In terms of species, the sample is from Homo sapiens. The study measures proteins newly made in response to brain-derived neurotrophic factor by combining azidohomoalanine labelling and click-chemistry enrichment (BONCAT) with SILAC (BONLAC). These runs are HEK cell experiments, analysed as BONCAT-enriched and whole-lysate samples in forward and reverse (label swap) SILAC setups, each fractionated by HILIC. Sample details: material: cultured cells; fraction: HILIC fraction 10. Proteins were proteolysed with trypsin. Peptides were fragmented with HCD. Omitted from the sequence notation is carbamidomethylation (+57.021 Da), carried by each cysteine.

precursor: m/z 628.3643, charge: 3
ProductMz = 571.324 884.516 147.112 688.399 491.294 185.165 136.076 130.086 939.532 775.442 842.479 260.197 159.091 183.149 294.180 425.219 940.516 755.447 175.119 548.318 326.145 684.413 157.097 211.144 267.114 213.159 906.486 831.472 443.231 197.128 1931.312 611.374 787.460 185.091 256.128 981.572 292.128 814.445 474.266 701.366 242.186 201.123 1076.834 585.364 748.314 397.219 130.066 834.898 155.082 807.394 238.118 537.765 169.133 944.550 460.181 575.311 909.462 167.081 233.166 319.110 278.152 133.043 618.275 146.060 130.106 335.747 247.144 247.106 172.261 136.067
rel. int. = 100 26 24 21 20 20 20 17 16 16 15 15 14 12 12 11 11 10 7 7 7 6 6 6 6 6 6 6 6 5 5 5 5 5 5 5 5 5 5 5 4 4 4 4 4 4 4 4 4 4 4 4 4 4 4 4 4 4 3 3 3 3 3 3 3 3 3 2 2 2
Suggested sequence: LKLQGYQLPSALPPVMK
Estimated probability: 99%
Other possibilities: none close
Mass error: -2.1 ppm
Protein match: Intersectin-1 (ITSN1, Q15811)
Location: 87-103
Protein's organism: Homo sapiens
Observed mass: 1882.071 Da
Peak labels:
m/z 130.086: y1-NH3
m/z 136.076: imm Y
m/z 147.112: y1
m/z 157.097: int(PS-CO)
m/z 167.081: int(PS-H2O)
m/z 169.133: b3-H2O^2
m/z 183.149: int(LP-CO)
m/z 185.091: int(PS)
m/z 197.128: int(PV)
m/z 211.144: int(LP)
m/z 238.118: int(PSA-H2O)
m/z 242.186: b2
m/z 256.128: int(PSA)
m/z 278.152: y2
m/z 292.128: int(YQ)
m/z 294.180: int(PPV)
m/z 425.219: int(PPVM)
m/z 571.324: y5
m/z 684.413: y6
m/z 755.447: y7
m/z 814.445: b7-NH3
m/z 831.472: b7
m/z 842.479: y8
m/z 939.532: y9
m/z 944.550: b8